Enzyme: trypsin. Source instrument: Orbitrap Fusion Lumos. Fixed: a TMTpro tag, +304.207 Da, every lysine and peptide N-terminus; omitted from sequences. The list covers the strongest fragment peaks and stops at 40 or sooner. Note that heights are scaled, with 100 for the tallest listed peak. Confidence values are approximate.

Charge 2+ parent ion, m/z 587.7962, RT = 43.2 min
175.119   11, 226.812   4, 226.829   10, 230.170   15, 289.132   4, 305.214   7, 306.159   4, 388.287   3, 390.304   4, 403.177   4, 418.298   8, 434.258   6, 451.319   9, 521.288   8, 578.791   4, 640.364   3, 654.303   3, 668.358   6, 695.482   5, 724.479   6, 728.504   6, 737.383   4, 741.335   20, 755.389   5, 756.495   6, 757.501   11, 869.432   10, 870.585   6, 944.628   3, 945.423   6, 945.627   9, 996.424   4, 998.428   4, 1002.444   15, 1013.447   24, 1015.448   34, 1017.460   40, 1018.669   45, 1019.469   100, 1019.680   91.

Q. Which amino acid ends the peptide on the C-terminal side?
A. Arginine, i.e. R.

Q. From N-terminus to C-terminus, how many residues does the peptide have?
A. Peptide length = 7 residues.

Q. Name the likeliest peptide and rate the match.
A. ESFSNMR
Posterior probability: 0.99
Could also be: nothing close

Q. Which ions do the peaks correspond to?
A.
175.119	y1
289.132	y2-NH3
305.214	intact tag
306.159	y2
403.177	y3-NH3
434.258	b1
521.288	b2
578.791	precursor-H2O++
640.364	a3
654.303	y5
668.358	b3
737.383	b4-H2O
741.335	y6
755.389	b4
869.432	b5

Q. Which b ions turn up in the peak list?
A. b1, b2, b3, b4 and b5.

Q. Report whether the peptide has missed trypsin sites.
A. Missed sites: 0.

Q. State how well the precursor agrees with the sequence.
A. m/z (calc) = 587.7959; error = +0.5 ppm.

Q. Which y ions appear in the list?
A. y1, y2, y5 and y6.